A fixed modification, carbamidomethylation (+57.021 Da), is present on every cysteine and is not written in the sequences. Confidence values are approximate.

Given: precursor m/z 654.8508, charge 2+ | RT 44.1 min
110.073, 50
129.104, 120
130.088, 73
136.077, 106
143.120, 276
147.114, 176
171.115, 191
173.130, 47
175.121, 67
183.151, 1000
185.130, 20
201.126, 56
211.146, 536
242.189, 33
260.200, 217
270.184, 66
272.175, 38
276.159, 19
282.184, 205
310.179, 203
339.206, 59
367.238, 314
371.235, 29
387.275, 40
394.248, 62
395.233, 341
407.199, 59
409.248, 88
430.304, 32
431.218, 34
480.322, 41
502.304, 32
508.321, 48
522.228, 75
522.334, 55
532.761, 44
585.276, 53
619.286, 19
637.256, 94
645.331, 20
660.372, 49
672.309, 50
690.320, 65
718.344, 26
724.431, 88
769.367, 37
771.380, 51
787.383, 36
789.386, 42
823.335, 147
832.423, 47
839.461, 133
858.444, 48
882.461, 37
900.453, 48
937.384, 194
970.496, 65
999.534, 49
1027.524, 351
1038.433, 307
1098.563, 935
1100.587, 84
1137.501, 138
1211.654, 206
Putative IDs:
* PLAGMDTTLVYK	near certain
Modifications: none
Elemental formula: C59H97N13O18S
Calculated monoisotopic mass: 1307.6795 Da
Precursor error: +5.7 ppm
Explained intensity: 56%
Taxon: Homo sapiens
Measured neutral mass: 1307.687 Da
Ion assignments:
- a2, 183.151
- y10, 1098.563
- b2, 211.146
- y9, 1027.524
- y11, 1211.654
- b3, 282.184
- y2, 310.179
- y1, 147.114
- y7, 839.461
- y1-H2O, 129.104
- imm Y, 136.077
- y3, 409.248
- y6, 724.431
- y1-NH3, 130.088
- y8, 970.496
- b4, 339.206
- y4, 522.334
- b6, 585.276
- b10, 999.534
- b9, 900.453
- b8-H2O, 769.367
- int DTTL, 431.218
- int LA, 185.130

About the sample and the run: The sample material stems from Homo sapiens. Spectra were acquired by HCD fragmentation.